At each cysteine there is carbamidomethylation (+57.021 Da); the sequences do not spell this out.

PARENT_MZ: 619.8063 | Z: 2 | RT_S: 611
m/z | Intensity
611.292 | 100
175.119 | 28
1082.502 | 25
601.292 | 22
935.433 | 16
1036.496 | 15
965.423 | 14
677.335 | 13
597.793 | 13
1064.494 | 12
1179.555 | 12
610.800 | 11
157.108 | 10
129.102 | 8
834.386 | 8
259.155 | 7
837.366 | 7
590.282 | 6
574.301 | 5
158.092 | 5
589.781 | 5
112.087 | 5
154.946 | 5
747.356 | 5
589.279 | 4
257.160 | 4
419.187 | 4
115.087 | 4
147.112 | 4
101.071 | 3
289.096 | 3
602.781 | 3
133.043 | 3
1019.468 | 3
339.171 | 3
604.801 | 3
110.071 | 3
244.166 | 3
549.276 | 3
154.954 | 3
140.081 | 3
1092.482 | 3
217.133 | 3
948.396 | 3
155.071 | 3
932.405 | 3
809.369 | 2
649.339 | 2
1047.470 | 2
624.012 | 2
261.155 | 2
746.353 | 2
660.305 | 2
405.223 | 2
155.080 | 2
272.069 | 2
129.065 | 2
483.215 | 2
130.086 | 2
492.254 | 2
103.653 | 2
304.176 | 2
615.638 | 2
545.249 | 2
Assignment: RFTSGQCQVR
Match probability: 0.99
Molecular formula: C50H83N19O16S | Calculated mass: 1237.5986 Da | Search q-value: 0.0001 | Protein: 1-acyl-sn-glycerol-3-phosphate acyltransferase alpha (AGPAT1, Q99943) | Organism: Homo sapiens
Peak identities: 101.07 (imm. Q); 112.09 (imm. R-NH3); 133.04 (imm. C(cam)); 157.11 (y1-H2O); 158.09 (y1-NH3); 175.12 (y1); 257.16 (y2-NH3); 289.10 (internal-QC); 304.18 (b2); 339.17 (b6²⁺); 405.22 (b3); 419.19 (b7²⁺); 483.22 (b8²⁺); 492.25 (b4); 545.25 (y4-NH3); 549.28 (b5); 610.80 (precursor-H2O²⁺); 611.29 (precursor-NH3²⁺); 649.34 (a6); 660.31 (b6-NH3); 677.34 (b6); 747.36 (y6); 809.37 (a7); 834.39 (y7); 837.37 (b7); 935.43 (y8); 948.40 (b8-NH3); 965.42 (b8); 1036.50 (a9); 1047.47 (b9-NH3); 1064.49 (b9); 1082.50 (y9)

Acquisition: Material from Homo sapiens was analysed. Conditions of this sample: material: right atrium biopsy; clinical group: mitral valve regurgitation; fraction: 2. The protease used was trypsin. Mass spectrometer: Q Exactive. Fragmentation method: HCD.